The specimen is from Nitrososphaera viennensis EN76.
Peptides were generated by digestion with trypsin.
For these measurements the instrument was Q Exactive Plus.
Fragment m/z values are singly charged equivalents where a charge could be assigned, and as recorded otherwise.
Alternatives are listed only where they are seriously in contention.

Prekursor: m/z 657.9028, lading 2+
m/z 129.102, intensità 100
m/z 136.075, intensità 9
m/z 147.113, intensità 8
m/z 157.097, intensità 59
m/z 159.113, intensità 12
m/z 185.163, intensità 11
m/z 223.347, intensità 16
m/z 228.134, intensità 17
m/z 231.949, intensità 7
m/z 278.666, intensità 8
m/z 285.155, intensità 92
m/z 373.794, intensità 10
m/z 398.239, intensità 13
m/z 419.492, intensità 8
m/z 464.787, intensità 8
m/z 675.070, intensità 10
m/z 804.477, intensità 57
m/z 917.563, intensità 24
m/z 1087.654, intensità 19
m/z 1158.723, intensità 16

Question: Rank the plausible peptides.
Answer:
1. [Carbamyl]-IAGLITSKDILK (85%)

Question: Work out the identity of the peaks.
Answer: 129.10 = a1, 147.11 = y1, 157.10 = b1, 228.13 = b2, 285.16 = b3, 398.24 = b4, 804.48 = y7, 917.56 = y8

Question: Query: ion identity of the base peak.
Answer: That peak, m/z 129.102, is a1: the first residue (I), charge 1+, minus CO.

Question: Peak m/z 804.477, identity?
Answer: The ion at m/z 804.477 is y7, corresponding to the last 7 residues (TSKDILK), charge 1+.

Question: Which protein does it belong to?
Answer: Inosine-5'-monophosphate dehydrogenase (guaB, A0A060HU17), residues 188 to 199.

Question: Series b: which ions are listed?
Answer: b1, b2, b3 and b4.